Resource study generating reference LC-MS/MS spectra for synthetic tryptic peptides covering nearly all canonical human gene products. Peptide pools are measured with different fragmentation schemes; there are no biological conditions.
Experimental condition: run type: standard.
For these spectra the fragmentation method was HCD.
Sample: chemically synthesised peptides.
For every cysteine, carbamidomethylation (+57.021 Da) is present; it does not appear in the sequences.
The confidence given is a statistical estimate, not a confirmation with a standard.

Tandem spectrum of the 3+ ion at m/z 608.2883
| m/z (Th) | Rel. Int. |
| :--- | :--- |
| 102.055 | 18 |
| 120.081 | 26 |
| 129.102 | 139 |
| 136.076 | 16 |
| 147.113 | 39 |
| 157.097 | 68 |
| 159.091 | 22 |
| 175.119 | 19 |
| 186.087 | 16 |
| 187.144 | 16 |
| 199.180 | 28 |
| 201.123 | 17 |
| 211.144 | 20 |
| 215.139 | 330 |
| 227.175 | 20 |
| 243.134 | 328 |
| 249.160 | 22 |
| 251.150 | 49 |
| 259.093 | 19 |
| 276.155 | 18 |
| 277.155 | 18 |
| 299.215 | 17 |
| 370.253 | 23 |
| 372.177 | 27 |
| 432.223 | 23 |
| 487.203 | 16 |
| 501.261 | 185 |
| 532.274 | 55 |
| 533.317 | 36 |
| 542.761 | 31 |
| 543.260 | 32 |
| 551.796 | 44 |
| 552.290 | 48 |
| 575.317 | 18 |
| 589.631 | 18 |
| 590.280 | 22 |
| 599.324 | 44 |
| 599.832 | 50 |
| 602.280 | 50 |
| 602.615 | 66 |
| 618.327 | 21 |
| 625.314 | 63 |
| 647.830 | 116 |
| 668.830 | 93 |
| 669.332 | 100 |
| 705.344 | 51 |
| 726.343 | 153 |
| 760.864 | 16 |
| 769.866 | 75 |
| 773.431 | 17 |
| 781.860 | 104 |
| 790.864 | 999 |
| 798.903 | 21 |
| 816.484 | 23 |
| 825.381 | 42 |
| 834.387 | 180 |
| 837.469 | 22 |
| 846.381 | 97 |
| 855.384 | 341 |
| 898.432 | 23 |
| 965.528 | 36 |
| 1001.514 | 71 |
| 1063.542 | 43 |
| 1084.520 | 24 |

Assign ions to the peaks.
102.055 [imm E]; 129.102 [y1-H2O]; 147.113 [y1]; 159.091 [imm W]; 215.139 [a2]; 243.134 [b2]; 259.093 [int EE]; 276.155 [y2]; 372.177 [b3]; 487.203 [b4]; 532.274 [y9++]; 575.317 [y4]; 602.280 [parent-H2O+++]; 602.615 [parent-NH3+++]; 625.314 [y10++]; 668.830 [y11++]; 669.332 [y11++ 13C]; 726.343 [y12++]; 781.860 [y13-H2O++]; 790.864 [y13++]; 846.381 [y14-H2O++]; 855.384 [y14++]; 1063.542 [y9]

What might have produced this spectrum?
LEEDSWGSESKLWEK (99%)

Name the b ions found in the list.
b2, b3 and b4.

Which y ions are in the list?
y1, y2, y4, y9, y10, y11, y12, y13 and y14.

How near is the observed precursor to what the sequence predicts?
The calculated m/z is 608.2880, so the error is +0.5 ppm.